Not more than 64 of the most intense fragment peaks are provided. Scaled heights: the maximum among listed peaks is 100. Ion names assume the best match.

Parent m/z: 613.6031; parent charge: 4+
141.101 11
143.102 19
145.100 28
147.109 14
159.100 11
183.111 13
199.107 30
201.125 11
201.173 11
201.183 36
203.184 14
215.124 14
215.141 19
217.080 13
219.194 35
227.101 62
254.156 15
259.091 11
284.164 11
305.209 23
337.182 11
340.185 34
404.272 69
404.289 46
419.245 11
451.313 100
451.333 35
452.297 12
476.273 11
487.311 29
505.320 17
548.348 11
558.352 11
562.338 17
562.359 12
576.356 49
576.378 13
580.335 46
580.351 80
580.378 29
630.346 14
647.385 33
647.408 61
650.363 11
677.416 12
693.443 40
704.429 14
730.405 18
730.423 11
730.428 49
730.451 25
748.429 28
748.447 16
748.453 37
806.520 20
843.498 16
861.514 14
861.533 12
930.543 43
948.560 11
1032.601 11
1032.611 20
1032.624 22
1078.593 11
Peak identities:
y1 +K(itraq8) 451.313
y2 +E 580.351
y3 +L 693.443
y4 +L 806.520
y6 +PE 1032.624
b1 +(itraq8)-V 404.272
b2 +T 505.320
b3 +A 576.356
b4 +A 647.408
b5 +T 748.453
b6 +L 861.533
b7 +S 948.560
y2-H2O 562.359
y13-H2O²⁺ 843.498
b2-H2O 487.311
b3-H2O 558.352
b5-H2O 730.451
b7-H2O 930.543
internal PEL 340.185
whole tag 305.209
Candidate sequences:
- (itraq8)-VTAATLSELSAAPELLEK(itraq8) (very strong, 99%)
Modified residues: an iTRAQ 8-plex tag on the N-terminus and an iTRAQ 8-plex tag on K18; Theoretical neutral mass: 2450.4093 Da; Mass error: -10.6 ppm; Matched intensity: 45%; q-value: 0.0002; Observed mass: 2450.383 Da; Stretches of unproven order: E8-A12, P13-E14

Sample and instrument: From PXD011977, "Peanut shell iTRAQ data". The sample was prepared from Arachis hypogaea. Experimental condition: run type: fraction series; material: shell; extract: high-pH reversed-phase peptide fraction; itraq channels: mixed treatment conditions. Proteins were subjected to digestion with trypsin. Source instrument: TripleTOF 5600.